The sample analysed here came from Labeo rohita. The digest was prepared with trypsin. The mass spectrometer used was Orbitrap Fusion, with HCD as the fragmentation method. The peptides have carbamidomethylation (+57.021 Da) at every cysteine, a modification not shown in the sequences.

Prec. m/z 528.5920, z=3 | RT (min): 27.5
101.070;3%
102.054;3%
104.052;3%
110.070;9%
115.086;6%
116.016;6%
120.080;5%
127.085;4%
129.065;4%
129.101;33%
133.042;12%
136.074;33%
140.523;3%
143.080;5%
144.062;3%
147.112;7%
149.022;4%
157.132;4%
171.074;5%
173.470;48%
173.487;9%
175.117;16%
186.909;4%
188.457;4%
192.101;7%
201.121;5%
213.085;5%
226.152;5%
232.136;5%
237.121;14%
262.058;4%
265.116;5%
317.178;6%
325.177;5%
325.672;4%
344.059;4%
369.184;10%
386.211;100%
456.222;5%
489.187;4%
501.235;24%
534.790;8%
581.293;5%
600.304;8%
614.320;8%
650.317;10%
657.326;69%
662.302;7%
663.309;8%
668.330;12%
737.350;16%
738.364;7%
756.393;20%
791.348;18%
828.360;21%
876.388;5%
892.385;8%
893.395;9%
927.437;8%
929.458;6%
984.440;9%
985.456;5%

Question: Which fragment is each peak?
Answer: y1 175.12; y3 386.21; y4 501.24; y5 600.30; y6 657.33; y7 756.39; b2 226.15; b6 581.29; b7 668.33; b8 828.36; b10 984.44; y3-NH3 369.18; b7-H2O 650.32; int. DP 213.09; immonium C(cam) 133.04

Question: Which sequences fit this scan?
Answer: KPNPGSSCVGVDPNR 99%

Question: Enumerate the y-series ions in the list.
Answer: y1, y3, y4, y5, y6 and y7.

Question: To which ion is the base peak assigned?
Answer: Identity of m/z 386.211: y3 - the last 3 residues (PNR), charge 1+.

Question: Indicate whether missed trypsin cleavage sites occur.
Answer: No, none.

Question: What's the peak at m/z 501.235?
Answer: That peak, m/z 501.235, is y4: the last 4 residues (DPNR), charge 1+.